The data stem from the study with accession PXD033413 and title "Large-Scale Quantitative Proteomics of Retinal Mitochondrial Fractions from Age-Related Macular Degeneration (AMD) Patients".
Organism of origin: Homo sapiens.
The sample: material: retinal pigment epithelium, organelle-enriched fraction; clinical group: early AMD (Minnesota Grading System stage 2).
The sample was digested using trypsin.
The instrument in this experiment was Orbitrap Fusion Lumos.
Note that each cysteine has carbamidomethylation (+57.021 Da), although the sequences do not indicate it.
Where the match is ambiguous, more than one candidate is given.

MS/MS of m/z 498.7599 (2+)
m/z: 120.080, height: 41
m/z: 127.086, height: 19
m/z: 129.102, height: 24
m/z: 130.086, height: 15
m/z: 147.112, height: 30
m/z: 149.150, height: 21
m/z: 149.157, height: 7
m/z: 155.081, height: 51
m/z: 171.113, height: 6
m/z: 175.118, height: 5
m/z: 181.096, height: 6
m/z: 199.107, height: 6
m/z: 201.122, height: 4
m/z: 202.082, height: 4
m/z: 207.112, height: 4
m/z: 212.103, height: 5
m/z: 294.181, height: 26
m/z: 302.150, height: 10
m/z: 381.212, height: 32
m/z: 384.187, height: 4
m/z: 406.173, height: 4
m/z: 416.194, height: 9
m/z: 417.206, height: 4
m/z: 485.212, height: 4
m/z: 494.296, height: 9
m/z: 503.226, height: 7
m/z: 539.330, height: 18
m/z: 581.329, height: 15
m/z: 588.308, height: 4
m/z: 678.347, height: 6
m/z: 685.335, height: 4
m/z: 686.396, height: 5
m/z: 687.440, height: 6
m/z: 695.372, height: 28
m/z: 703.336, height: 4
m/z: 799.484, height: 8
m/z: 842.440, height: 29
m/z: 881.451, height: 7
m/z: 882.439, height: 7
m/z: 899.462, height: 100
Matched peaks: y1 147.112, y2 294.181, y3 381.212, y4 494.296, y5 581.329, y6 695.372, y7 842.440, y8 899.462, b2 155.081, b3 302.150, b4 416.194, b5 503.226, b7 703.336, y1-H2O 129.102, y1-NH3 130.086, y6-NH3 678.347, y8-H2O 881.451, y8-NH3 882.439, b5-H2O 485.212, b7-H2O 685.335, a2 127.086, int SL 201.122, int NS 202.082, int GFNS 406.173, imm F 120.080
Best match: PGFNSLSFK 99%
Formula: C47H69N11O13
Theoretical neutral mass: 995.5076 Da
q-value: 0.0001
From protein: TLC domain-containing protein 4 (TLCD4, Q96MV1)
Peptide ends: one end was not made by the enzyme
Residues the ladder does not order: none